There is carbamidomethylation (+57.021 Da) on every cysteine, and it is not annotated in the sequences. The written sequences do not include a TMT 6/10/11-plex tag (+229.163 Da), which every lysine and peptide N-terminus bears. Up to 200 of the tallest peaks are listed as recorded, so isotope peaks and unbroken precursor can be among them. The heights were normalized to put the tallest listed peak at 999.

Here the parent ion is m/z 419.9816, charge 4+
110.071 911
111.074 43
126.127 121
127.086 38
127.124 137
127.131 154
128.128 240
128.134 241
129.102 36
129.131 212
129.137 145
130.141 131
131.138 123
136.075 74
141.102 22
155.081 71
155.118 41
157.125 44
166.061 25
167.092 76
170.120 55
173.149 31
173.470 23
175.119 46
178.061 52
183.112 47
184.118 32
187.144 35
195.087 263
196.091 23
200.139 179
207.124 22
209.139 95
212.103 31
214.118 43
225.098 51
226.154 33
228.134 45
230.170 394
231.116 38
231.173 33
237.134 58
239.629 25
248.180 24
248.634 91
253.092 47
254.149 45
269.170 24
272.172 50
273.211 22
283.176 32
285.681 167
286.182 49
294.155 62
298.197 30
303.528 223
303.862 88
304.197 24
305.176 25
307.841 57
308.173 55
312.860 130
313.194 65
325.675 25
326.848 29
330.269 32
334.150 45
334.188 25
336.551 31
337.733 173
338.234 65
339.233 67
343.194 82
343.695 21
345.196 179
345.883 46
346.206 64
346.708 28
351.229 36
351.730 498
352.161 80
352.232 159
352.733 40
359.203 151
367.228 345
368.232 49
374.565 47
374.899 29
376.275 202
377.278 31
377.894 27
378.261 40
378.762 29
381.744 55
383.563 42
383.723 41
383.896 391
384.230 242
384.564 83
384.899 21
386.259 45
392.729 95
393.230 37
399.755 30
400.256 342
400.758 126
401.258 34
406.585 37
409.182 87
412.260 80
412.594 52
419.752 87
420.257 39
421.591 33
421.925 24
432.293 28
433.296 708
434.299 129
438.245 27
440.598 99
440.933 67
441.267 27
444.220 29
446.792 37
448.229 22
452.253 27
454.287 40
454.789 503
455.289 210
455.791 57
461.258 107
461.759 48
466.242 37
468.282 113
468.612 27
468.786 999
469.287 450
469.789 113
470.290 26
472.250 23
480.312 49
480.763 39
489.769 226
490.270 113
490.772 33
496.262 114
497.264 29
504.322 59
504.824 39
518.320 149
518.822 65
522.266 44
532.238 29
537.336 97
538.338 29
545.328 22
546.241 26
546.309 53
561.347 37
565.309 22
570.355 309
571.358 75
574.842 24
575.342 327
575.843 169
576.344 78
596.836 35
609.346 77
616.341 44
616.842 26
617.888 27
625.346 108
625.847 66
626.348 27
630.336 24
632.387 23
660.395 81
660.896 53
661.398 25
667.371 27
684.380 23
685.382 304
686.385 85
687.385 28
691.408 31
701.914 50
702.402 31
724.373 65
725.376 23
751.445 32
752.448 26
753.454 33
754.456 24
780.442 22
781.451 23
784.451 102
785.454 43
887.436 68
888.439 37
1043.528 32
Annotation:
imm(H)	110.071
tag ion	230.170
b1	367.228
reporter ion	128.134
reporter ion	128.128
reporter ion	129.131
reporter ion	127.131
y3	359.203
reporter ion	129.137
reporter ion	127.124
reporter ion	130.141
reporter ion	131.138
reporter ion	126.127
y4	496.262
b3	537.336
y4++	248.634
y5	609.346
imm(Y)	136.075
y7	887.436
a1	339.233
y6	724.373
b5++	346.206
y2	272.172
b1 isotope	368.232
b2	480.312
y1	175.119
y9++	522.266
imm(H) isotope	111.074
y7 isotope	888.439
tag ion isotope	231.173
y9	1043.528
b5	691.408
b3 isotope	538.338
y4 isotope	497.264
y7++	444.220
b5++ isotope	346.708
y4-H2O++	239.629
y5++	305.176
b3++	269.170
y6 isotope	725.376
Rank 1: HIGPGVYDIHSPR (firm)
Chemical formula: C73[13C]4H118N21[15N]O20 | Share of listed intensity explained: 25% | Bond coverage: 12 of 12 | Neutral mass: 1675.897 Da | Stretches of unproven order: none

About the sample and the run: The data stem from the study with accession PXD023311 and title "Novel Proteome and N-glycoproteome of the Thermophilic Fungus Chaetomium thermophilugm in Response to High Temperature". Origin (species): Thermochaetoides thermophila. Sample conditions: strain: CGMCC 3.17990; material: mycelium; medium: CCM medium; time: 3 days growth; temperature: 30, 50 and 55 °C mixed in one TMT set; fraction: 9. Proteolysis: trypsin. Note that the data were acquired on Q Exactive Plus with HCD fragmentation.